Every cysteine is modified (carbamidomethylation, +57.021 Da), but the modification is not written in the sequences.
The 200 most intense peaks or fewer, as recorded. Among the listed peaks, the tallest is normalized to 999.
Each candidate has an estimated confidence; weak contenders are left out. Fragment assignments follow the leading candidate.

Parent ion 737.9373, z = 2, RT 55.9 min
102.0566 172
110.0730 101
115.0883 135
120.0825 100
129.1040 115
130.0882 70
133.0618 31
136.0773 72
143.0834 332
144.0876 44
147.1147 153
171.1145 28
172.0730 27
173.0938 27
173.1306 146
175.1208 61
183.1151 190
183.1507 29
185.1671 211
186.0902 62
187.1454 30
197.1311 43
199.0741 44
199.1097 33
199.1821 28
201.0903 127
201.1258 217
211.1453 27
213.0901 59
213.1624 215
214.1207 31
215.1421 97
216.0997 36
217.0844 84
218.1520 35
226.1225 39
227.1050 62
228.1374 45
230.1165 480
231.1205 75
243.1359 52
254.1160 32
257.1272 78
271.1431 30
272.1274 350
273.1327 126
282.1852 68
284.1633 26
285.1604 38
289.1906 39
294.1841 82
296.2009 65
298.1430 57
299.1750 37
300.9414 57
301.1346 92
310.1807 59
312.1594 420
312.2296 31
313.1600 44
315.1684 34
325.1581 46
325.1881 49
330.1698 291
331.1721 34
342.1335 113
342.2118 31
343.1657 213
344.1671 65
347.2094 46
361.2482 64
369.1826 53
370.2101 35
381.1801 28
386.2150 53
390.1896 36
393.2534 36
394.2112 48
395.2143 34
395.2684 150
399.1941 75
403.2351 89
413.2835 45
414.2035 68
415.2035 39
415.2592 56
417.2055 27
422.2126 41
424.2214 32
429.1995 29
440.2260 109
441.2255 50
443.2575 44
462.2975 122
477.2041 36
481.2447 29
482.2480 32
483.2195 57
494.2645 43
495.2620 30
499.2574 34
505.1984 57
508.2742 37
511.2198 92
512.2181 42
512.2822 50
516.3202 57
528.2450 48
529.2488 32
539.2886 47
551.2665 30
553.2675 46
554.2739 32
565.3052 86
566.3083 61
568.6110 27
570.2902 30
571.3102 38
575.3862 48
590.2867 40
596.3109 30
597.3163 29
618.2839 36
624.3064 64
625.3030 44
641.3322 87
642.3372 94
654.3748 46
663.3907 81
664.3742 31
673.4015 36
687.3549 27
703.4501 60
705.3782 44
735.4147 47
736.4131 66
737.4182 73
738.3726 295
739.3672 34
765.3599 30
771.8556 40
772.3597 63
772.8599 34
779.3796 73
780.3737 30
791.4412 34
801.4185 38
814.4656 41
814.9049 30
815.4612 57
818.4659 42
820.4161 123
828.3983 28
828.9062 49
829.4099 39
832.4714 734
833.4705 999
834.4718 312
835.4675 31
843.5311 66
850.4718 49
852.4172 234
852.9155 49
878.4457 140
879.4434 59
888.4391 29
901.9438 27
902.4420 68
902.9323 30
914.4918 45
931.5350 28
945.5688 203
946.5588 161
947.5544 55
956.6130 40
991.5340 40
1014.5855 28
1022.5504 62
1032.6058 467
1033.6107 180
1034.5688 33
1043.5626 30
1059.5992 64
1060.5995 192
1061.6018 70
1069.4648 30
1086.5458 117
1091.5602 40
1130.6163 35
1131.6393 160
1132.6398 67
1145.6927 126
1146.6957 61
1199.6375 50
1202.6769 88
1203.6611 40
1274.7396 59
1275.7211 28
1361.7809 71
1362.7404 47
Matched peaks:
* 1032.6058 = y9
* 312.1594 = b3-H2O
* 330.1698 = b3
* 201.1258 = b2
* 945.5688 = y8
* 183.1151 = b2-H2O
* 1033.6107 = y9 isotope
* 102.0566 = E immonium
* 147.1147 = y1
* 173.1306 = a2
* 1145.6927 = y10
* 462.2975 = y4
* 129.1040 = y1-H2O
* 1361.7809 = y12
* 130.0882 = y1-NH3
* 361.2482 = y3
* 1146.6957 = y10 isotope
* 703.4501 = y6
* 1274.7396 = y11
* 815.4612 = y7-NH3
* 415.2592 = a4
* 512.2822 = b5-H2O
* 575.3862 = y5
* 313.1600 = b3-H2O isotope
* 443.2575 = b4
* 331.1721 = b3 isotope
* 1014.5855 = y9-H2O
* 417.2055 = SEIS internal
Candidate sequences:
1. ISEISIEQLTTIK (0.90)
Calculated mass: 1473.8290 Da
Backbone bonds with an ion: 10 of 12
From protein: LXG domain-containing protein (RAK27_02910, A0AAW9JZ42)
Protein positions: 42-54
Protein's organism: Carnobacterium maltaromaticum
Residues the ladder does not order: I6-E7, T11-I12
Likely also present: AAEAANLPGLGDVFK, charge 2, m/z 736.90; its peaks: b2 143.0834, b3 272.1274, y2 294.1841, b4 343.1657, y3 393.2534, b5 414.2035, b6 528.2450, y5 565.3052, b7 641.3322, y7 735.4147, y8 832.4714, y10 1059.5992

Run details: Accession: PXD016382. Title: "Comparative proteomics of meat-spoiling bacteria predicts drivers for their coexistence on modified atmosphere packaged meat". Sample conditions: material: bacterial cells; medium: meat simulation medium; time: exponential growth phase. Enzyme: trypsin. Precursors were fragmented using HCD; instrument: Q Exactive HF-X.